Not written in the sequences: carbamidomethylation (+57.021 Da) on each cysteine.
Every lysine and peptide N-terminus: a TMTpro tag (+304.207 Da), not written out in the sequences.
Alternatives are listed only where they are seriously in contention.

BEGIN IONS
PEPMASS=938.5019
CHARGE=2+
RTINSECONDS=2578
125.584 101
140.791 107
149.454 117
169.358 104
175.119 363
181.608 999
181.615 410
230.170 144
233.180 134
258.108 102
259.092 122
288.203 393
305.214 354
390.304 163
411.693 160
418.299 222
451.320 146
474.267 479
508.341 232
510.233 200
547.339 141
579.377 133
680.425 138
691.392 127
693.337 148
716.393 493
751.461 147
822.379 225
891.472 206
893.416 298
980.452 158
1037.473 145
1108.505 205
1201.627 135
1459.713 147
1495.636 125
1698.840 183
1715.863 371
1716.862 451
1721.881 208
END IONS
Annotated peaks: 175.119: y1+ +R; 288.203: y2+ +L; 474.267: y4+ +GE; 716.393: y6+ +IE; 418.299: b1+ +L; 547.339: b2+ +E; 390.304: a1+; 305.214: intact tag
ID: LEEQQLDIEGELR
How sure: 0.99
Modified residues: only the fixed ones
Monoisotopic mass: 1874.9910 Da
Precursor error: -0.9 ppm
Share of listed intensity explained: 28%
Bonds covered: 6 of 12
From protein: MICAL-like protein 2 (MICALL2, Q8IY33)
Observed mass: 1874.989 Da

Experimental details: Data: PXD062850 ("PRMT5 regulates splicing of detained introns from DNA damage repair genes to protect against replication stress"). The sample was obtained from Homo sapiens. Recorded for this sample: material: Merkel cell carcinoma cells. The sample was digested using trypsin. Instrument and fragmentation method: Orbitrap Eclipse, HCD.